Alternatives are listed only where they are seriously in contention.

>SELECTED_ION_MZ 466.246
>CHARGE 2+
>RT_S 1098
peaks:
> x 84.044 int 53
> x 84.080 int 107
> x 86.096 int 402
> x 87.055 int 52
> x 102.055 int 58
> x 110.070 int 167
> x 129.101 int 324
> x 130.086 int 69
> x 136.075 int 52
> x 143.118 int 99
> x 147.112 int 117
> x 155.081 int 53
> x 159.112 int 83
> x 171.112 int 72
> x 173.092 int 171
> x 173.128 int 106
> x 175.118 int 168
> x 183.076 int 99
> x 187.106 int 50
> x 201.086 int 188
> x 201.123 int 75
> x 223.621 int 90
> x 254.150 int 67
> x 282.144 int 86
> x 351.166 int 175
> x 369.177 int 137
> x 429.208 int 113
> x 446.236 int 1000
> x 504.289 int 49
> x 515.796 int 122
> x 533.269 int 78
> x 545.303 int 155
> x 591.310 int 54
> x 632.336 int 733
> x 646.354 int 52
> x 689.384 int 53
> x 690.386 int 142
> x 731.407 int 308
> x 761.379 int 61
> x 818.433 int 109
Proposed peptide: EAVSVPSSR (99%)
Theoretical neutral mass: 930.4771 Da
Bonds covered: 5 of 8
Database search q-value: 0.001
Protein match: Peptidase, M28 family protein (TGME49_225850, S8F0T7)
Protein positions: 1073-1081
Observed mass: 930.477 Da
Assignments:
| m/z | ion |
|---|---|
| 84.044 | imm(E-H2O) |
| 102.055 | a1+ |
| 143.118 | int. AV-CO |
| 159.112 | int. VS-CO |
| 171.112 | int. AV |
| 173.092 | a2+ |
| 175.118 | y1+ |
| 183.076 | b2-H2O+ |
| 187.106 | int. VS |
| 201.086 | b2+ |
| 223.621 | y4++ |
| 282.144 | b3-H2O+ |
| 369.177 | b4-H2O+ |
| 429.208 | y4-NH3+ |
| 446.236 | y4+ |
| 545.303 | y5+ |
| 632.336 | y6+ |
| 731.407 | y7+ |

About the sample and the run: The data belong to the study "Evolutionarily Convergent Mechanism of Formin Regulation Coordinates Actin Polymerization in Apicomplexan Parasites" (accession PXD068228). The sample analysed here came from Toxoplasma gondii ME49. Experimental condition: strain: ME49; extract: in-gel tryptic digest. Protease used: trypsin. Instrument used: Orbitrap Eclipse.